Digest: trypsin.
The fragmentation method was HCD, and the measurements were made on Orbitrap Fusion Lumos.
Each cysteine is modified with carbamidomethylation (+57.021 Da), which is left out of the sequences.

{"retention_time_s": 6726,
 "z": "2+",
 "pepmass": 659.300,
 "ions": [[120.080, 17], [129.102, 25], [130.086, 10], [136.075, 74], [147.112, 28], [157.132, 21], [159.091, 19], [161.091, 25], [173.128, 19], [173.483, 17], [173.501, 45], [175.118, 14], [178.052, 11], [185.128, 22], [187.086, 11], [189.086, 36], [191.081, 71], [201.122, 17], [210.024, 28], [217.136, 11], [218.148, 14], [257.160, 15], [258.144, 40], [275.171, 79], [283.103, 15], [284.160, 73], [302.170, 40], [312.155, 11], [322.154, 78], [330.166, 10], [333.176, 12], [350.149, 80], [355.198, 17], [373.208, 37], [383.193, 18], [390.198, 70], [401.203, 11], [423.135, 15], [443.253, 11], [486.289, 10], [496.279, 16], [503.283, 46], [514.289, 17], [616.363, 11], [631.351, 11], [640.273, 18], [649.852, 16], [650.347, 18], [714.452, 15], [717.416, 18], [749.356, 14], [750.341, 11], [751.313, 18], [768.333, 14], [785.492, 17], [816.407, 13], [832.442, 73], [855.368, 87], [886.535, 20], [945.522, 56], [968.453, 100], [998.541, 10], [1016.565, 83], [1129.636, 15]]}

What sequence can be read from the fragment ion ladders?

The precursor's neutral mass is 1316.585 Da, given m/z 659.300 and charge 2+.

The y-ion series, read from the C-terminus, with a start of 19.018 (water plus a proton):
y1 147.112: +128.094 = K
y2 218.148: +71.036 = A
y3 333.176: +115.028 = D
y5 640.273: +307.097 = a gap that fits C(+57.02) + F (order open)
y6 768.333: +128.060 = Q
y7 855.368: +87.035 = S
y8 968.453: +113.085 = L/I
From the last y ion to the intact peptide (MH+): 349.14 = a gap that fits W + Y (order open)

Combined: {349.14}LSQ{307.097}DAK. These steps give only the mass of each gap. I and L are not distinguished.

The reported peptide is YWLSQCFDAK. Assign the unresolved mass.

The gap of 349.14 is YW, calculated 349.143.
The gap of 307.097 is C(cam)F, calculated 307.099.
Total: 1316.586 Da calculated, 1316.585 Da from the precursor.

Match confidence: secure
Assignments:
  147.112 y1
  218.148 y2
  333.176 y3
  640.273 y5
  768.333 y6
  855.368 y7
  968.453 y8
  350.149 b2
  129.102 y1-H2O
  130.086 y1-NH3
  201.122 y2-NH3
  751.313 y6-NH3
  322.154 a2
  423.135 int CFD
  120.080 imm(F)
  136.075 imm(Y)
  159.091 imm(W)